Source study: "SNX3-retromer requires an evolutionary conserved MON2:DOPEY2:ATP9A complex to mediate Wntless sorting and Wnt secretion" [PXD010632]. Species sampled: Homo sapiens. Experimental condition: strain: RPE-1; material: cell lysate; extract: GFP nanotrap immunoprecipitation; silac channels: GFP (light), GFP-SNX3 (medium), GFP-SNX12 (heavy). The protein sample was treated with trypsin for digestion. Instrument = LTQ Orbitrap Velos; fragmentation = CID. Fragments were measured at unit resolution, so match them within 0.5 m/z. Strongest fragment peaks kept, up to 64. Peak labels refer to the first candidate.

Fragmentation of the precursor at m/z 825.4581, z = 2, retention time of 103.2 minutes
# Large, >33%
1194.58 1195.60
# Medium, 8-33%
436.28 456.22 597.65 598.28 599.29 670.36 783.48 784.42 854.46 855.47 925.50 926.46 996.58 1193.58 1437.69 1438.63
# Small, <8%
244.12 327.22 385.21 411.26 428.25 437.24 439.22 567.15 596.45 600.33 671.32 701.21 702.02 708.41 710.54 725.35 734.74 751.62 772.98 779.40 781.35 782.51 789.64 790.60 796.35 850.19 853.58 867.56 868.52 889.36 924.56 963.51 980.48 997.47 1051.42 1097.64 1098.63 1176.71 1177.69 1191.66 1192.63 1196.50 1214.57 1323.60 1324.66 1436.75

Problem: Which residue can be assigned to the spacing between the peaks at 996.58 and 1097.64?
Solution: A gap of 101.06 fits threonine (T), residue mass 101.05.

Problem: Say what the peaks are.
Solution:
- y4+, 436.28
- y5+, 599.29
- y6+, 670.36
- y7+, 783.48
- y8+, 854.46
- y9+, 925.50
- y10+, 996.58
- y11+, 1097.64
- y12+, 1194.58
- y12++, 597.65
- y13+, 1323.60
- y14+, 1437.69
- b3+, 327.22
- b4+, 456.22
- b7+, 725.35
- b8+, 796.35
- b9+, 867.56
- b10+, 980.48
- b11+, 1051.42
- b12+, 1214.57
- y12-H2O+, 1176.71
- b4-NH3+, 439.22
- b7-NH3+, 708.41
- b8-NH3+, 779.40
- b10-NH3+, 963.51
- a4+, 428.25
- y4+ isotope, 437.24
- y5+ isotope, 600.33
- y6+ isotope, 671.32
- y7+ isotope, 784.42
- y8+ isotope, 855.47
- y9+ isotope, 926.46
- y10+ isotope, 997.47
- y11+ isotope, 1098.63
- y12+ isotope, 1195.60
- y13+ isotope, 1324.66
- y14+ isotope, 1438.63

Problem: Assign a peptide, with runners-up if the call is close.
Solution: {"VINEPTAAALAYGLDK[+4.0251]": "99%"}

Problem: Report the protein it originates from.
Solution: Stress-70 protein, mitochondrial (HSPA9, P38646), residues 219 to 234.

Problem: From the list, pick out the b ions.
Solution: b3, b4, b7, b8, b9, b10, b11 and b12.

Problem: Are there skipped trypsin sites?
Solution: There are none.